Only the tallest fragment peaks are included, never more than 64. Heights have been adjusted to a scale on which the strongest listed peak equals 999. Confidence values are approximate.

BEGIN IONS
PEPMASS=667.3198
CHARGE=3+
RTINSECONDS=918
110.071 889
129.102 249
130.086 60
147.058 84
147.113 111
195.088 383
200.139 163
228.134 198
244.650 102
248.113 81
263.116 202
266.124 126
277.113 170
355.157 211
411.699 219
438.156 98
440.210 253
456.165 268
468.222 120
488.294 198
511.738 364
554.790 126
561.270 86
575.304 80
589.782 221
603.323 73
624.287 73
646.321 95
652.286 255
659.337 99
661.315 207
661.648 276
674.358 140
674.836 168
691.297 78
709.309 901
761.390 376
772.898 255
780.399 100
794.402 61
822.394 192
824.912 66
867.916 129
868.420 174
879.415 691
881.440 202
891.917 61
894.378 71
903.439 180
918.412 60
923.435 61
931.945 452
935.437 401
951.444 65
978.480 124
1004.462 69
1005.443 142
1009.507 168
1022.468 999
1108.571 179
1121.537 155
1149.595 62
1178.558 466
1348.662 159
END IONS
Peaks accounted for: y(1) at 147.113, y(4) at 488.294, y(4)++ at 244.650, y(5) at 603.323, y(6) at 674.358, y(7) at 761.390, y(8) at 935.437, y(8)++ at 468.222, y(9) at 1022.468, y(9)++ at 511.738, y(10) at 1121.537, y(10)++ at 561.270, y(11) at 1178.558, y(11)++ at 589.782, y(12)++ at 646.321, y(13) at 1348.662, y(13)++ at 674.836, y(15)++ at 772.898, y(17)++ at 867.916, y(18)++ at 903.439, y(19)++ at 931.945, b(2) at 195.088, b(3) at 266.124, b(5) at 456.165, b(6)++ at 277.113, b(7) at 652.286, b(8) at 709.309, b(8)++ at 355.157, b(9) at 822.394, b(9)++ at 411.699, b(10) at 879.415, b(10)++ at 440.210, b(11) at 978.480, y(1)-H2O at 129.102, y(1)-NH3 at 130.086, y(2)-H2O at 200.139, y(8)-NH3 at 918.412, y(9)-H2O at 1004.462, y(9)-NH3 at 1005.443, y(19)-NH3++ at 923.435, b(3)-H2O at 248.113, b(5)-H2O at 438.156, b(8)-H2O at 691.297, a(9) at 794.402, precursor-H2O+++ at 661.315, precursor-NH3+++ at 661.648, internal GLG at 228.134, imm. H at 110.071, y(17)++ 13C at 868.420
Candidates: {"HGASCPVGLGVSC(+71.04)SADRNAK": 0.90}
Elemental formula: C80H134N28O28S2
Explained intensity: 88%
Bond coverage: 16 of 19
Neutral mass: 1998.938 Da
Order not shown by the fragments: S4-C5, R17-A19

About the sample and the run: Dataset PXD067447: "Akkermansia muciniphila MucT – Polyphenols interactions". Source species: Akkermansia muciniphila ATCC BAA-835. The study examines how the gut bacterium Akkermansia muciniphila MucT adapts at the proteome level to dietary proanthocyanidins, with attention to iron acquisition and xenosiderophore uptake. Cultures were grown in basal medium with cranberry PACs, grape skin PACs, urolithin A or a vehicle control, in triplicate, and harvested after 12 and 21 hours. The sample: strain: MucT (ATCC BAA-835); material: cells; medium: basal medium; treatment: vehicle control; time: 21 h. Cleaved with trypsin. How were the spectra acquired? On Orbitrap Exploris 480, using HCD.